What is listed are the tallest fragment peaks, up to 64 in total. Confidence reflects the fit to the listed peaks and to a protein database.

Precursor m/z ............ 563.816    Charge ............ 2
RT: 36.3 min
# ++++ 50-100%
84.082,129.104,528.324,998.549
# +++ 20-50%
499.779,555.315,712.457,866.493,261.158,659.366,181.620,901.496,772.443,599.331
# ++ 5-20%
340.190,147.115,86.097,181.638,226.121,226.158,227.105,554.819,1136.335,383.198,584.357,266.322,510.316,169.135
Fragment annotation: y1 +K 147.115, y2 +N 261.158, y5 +PGL 528.324, y6 +M 659.366, y7 +I 772.443, y8 +E 901.496, y9 +P 998.549, y9(2+) 499.779, b2 +KP 226.158, b5 +EIM 599.331, b8 +PGL 866.493, y1-H2O 129.104, precursor-H2O(2+) 554.819, precursor-NH3(2+) 555.315, int. PE 227.105, int. PEI 340.190, Imm-K-NH3 84.082, Imm-L/I 86.097
Top candidate: KPEIMPGLNK
Conf.: 99%
Theoretical neutral mass: 1125.6216 Da
Backbone bonds with an ion: 7 of 9
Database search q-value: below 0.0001
Neutral mass: 1125.617 Da
Residues the ladder does not order: P6-L8

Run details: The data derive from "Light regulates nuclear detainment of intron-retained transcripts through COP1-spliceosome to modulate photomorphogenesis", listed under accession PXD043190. Organism: Arabidopsis thaliana. Sample conditions: genotype: DCS2 overexpression (YFP tag); treatment: immunoprecipitation bait DCS2 (YFP tag). Enzymatic digestion was performed using trypsin. MS instrument: Orbitrap Fusion | fragmentation: HCD.